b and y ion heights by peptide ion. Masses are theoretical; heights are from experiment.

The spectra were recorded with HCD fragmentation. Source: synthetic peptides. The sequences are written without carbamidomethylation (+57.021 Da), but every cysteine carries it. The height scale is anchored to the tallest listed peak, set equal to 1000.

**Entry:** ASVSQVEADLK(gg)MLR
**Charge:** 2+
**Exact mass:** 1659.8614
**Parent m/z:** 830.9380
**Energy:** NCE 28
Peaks
m/z 1089.572 (I 1000) [y8],
m/z 1188.641 (I 620) [y9],
m/z 960.530 (I 410) [y7],
m/z 702.369 (I 270) [y11 2+],
m/z 889.492 (I 240) [y6],
m/z 1403.731 (I 180) [y11],
m/z 774.465 (I 170) [y5],
m/z 1316.699 (I 170) [y10],
m/z 661.381 (I 160) [y4],
m/z 419.243 (I 150) [y3],
m/z 572.304 (I 120) [b6],
m/z 473.235 (I 100) [b5],
m/z 345.177 (I 90) [b4],
m/z 175.119 (I 70) [y1],
m/z 288.203 (I 60) [y2],
m/z 258.145 (I 50) [b3],
m/z 658.853 (I 50) [y10 2+],
m/z 751.903 (I 50) [y12 2+],
m/z 701.346 (I 40) [b7],
m/z 795.419 (I 40) [y13 2+],
m/z 887.411 (I 40) [b9],
m/z 1000.495 (I 40) [b10],
m/z 594.824 (I 30) [y9 2+],
m/z 772.384 (I 30) [b8],
m/z 159.076 (I 20) [b2],
m/z 1242.632 (I 20) [b11],
m/z 1373.673 (I 20) [b12],
m/z 1486.757 (I 20) [b13]
$$$$

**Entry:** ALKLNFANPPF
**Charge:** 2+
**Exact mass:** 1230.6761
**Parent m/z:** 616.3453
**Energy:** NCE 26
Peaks
m/z 360.192 (I 1000) [y3],
m/z 263.139 (I 250) [y2],
m/z 872.499 (I 170) [b8],
m/z 474.235 (I 40) [y4],
m/z 758.456 (I 40) [b7],
m/z 426.307 (I 30) [b4],
m/z 969.552 (I 30) [b9],
m/z 185.128 (I 20) [b2],
m/z 313.223 (I 20) [b3],
m/z 540.350 (I 20) [b5],
m/z 687.419 (I 20) [b6],
m/z 436.753 (I 10) [b8 2+]
$$$$

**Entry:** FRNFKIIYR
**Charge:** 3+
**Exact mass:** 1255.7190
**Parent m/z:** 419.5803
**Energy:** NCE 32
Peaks
m/z 451.266 (I 1000) [y3],
m/z 564.350 (I 830) [y4],
m/z 693.383 (I 480) [b5],
m/z 338.182 (I 370) [y2],
m/z 418.220 (I 300) [b3],
m/z 565.288 (I 280) [b4],
m/z 175.119 (I 260) [y1],
m/z 403.737 (I 190) [b6 2+],
m/z 304.177 (I 100) [b2],
m/z 692.445 (I 60) [y5],
m/z 347.195 (I 40) [b5 2+],
m/z 806.467 (I 30) [b6],
m/z 555.333 (I 20) [y8 2+],
m/z 282.679 (I 10) [y4 2+]
$$$$

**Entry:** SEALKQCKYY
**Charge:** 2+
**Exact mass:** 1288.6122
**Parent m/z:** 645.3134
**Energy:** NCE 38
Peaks
m/z 217.082 (I 1000) [b2],
m/z 288.119 (I 770) [b3],
m/z 345.145 (I 160) [y2],
m/z 889.424 (I 120) [y6],
m/z 182.081 (I 110) [y1],
m/z 657.357 (I 110) [b6],
m/z 473.239 (I 90) [y3],
m/z 401.203 (I 80) [b4],
m/z 817.387 (I 70) [b7],
m/z 633.270 (I 60) [y4],
m/z 1073.545 (I 60) [y8],
m/z 554.776 (I 50) [b9 2+],
m/z 761.329 (I 40) [y5],
m/z 945.482 (I 40) [b8],
m/z 1002.508 (I 40) [y7],
m/z 529.298 (I 20) [b5],
m/z 501.758 (I 10) [y7 2+]
$$$$

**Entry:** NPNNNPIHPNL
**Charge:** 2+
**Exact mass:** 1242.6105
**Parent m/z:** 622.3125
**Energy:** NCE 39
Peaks
m/z 343.198 (I 1000) [y3],
m/z 212.103 (I 840) [b2],
m/z 690.393 (I 430) [y6],
m/z 246.145 (I 340) [y2],
m/z 480.257 (I 260) [y4],
m/z 440.189 (I 160) [b4],
m/z 451.217 (I 110) [b8 2+],
m/z 326.146 (I 100) [b3],
m/z 918.479 (I 100) [y8],
m/z 1032.522 (I 70) [y9],
m/z 132.102 (I 60) [y1],
m/z 804.436 (I 60) [y7],
m/z 554.232 (I 50) [b5],
m/z 345.700 (I 40) [y6 2+],
m/z 593.341 (I 40) [y5],
m/z 901.427 (I 40) [b8]
$$$$

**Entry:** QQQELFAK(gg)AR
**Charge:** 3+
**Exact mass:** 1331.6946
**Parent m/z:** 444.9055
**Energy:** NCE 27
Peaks
m/z 559.331 (I 1000) [y4],
m/z 488.294 (I 600) [y3],
m/z 706.399 (I 400) [y5],
m/z 246.156 (I 350) [y2],
m/z 514.226 (I 280) [b4],
m/z 175.119 (I 170) [y1],
m/z 257.124 (I 110) [b2],
m/z 280.169 (I 110) [y4 2+],
m/z 353.703 (I 110) [y5 2+],
m/z 627.310 (I 110) [b5],
m/z 385.183 (I 80) [b3],
m/z 602.825 (I 40) [y9 2+],
m/z 244.651 (I 30) [y3 2+],
m/z 474.767 (I 20) [y7 2+],
m/z 774.378 (I 20) [b6],
m/z 819.484 (I 20) [y6]
$$$$

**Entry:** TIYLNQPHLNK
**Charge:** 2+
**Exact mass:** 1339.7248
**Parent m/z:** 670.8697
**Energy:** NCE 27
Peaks
m/z 563.804 (I 1000) [y9 2+],
m/z 1126.600 (I 940) [y9],
m/z 215.139 (I 760) [b2],
m/z 608.352 (I 750) [y5],
m/z 850.453 (I 640) [y7],
m/z 378.202 (I 500) [b3],
m/z 963.537 (I 450) [y8],
m/z 261.156 (I 230) [y2],
m/z 374.240 (I 130) [y3],
m/z 736.410 (I 90) [y6],
m/z 147.113 (I 80) [y1],
m/z 482.272 (I 80) [y8 2+],
m/z 511.299 (I 80) [y4],
m/z 491.286 (I 70) [b4],
m/z 733.388 (I 70) [b6],
m/z 425.730 (I 60) [y7 2+],
m/z 1080.584 (I 60) [b9],
m/z 620.346 (I 50) [y10 2+],
m/z 967.500 (I 50) [b8],
m/z 605.329 (I 40) [b5],
m/z 1194.627 (I 30) [b10]
$$$$

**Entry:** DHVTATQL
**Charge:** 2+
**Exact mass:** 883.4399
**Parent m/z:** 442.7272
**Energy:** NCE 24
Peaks
m/z 753.353 (I 1000) [b7],
m/z 625.294 (I 988) [b6],
m/z 132.102 (I 963) [y1],
m/z 524.246 (I 741) [b5],
m/z 352.162 (I 259) [b3],
m/z 453.209 (I 247) [b4],
m/z 260.160 (I 222) [y2],
m/z 313.151 (I 222) [b6 2+],
m/z 377.180 (I 173) [b7 2+],
m/z 253.093 (I 99) [b2],
m/z 361.208 (I 49) [y3]
$$$$

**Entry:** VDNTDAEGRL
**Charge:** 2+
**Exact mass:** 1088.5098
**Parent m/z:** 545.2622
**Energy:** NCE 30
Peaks
m/z 545.304 (I 1000) [y5],
m/z 660.331 (I 460) [y6],
m/z 875.422 (I 350) [y8],
m/z 990.449 (I 320) [y9],
m/z 215.103 (I 280) [b2],
m/z 761.379 (I 280) [y7],
m/z 345.224 (I 190) [y3],
m/z 474.267 (I 170) [y4],
m/z 329.146 (I 100) [b3],
m/z 430.193 (I 70) [b4],
m/z 438.215 (I 30) [y8 2+],
m/z 381.193 (I 20) [y7 2+],
m/z 132.102 (I 10) [y1],
m/z 479.715 (I 10) [b9 2+]
$$$$

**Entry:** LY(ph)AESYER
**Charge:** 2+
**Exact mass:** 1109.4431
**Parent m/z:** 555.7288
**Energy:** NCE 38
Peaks
m/z 754.337 (I 1000) [y6],
m/z 357.121 (I 530) [b2],
m/z 997.366 (I 520) [y7],
m/z 554.257 (I 450) [y4],
m/z 175.119 (I 350) [y1],
m/z 683.299 (I 240) [y5],
m/z 428.158 (I 120) [b3],
m/z 467.225 (I 90) [y3],
m/z 304.162 (I 70) [y2],
m/z 557.201 (I 20) [b4]
$$$$